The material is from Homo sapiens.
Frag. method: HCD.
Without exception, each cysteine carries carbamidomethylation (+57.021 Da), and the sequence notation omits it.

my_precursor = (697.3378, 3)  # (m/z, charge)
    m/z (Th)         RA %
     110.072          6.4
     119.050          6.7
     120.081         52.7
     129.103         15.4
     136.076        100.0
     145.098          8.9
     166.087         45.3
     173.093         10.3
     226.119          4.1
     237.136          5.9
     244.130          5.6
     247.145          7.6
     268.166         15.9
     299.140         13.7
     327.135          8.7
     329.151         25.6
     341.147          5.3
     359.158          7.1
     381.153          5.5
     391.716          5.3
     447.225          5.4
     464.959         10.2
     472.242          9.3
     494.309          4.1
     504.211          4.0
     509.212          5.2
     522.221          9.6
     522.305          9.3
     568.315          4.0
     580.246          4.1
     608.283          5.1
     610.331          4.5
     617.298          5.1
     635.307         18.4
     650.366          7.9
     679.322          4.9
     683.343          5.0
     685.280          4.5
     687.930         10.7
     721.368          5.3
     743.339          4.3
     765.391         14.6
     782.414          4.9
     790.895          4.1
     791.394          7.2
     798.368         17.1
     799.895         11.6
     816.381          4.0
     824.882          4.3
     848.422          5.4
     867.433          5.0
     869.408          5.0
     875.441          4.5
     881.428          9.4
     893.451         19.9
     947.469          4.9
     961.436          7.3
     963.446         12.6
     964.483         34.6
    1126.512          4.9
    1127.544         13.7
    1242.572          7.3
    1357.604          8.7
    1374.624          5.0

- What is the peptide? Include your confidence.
  ATIVHQDQAYDDKIYYF
Confidence: firm

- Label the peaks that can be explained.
  166.087 y1
329.151 y2
848.422 y6
963.446 y7
1126.512 y8
173.093 b2
522.305 b5
650.366 b6
765.391 b7
893.451 b8
447.225 b8^2+
964.483 b9
1127.544 b10
1242.572 b11
1357.604 b12
799.895 b14^2+
881.428 b15^2+
268.166 b3-H2O
875.441 b8-H2O
947.469 b9-NH3
790.895 b14-H2O^2+
145.098 a2
494.309 a5
237.136 VH internal
244.130 DK internal
299.140 YY-CO internal
327.135 YY internal
359.158 DDK internal
381.153 HQD internal
472.242 DDKI internal
509.212 HQDQ internal
522.221 YDDK internal
568.315 KIYY internal
110.072 H immonium
120.081 F immonium
136.076 Y immonium
791.394 b14-H2O^2+ 13C

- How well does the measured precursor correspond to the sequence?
  Since the calculated m/z is 697.3337, the error works out to +5.9 ppm.

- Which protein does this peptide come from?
  Semaphorin-7A (SEMA7A, O75326), residues 227 to 243.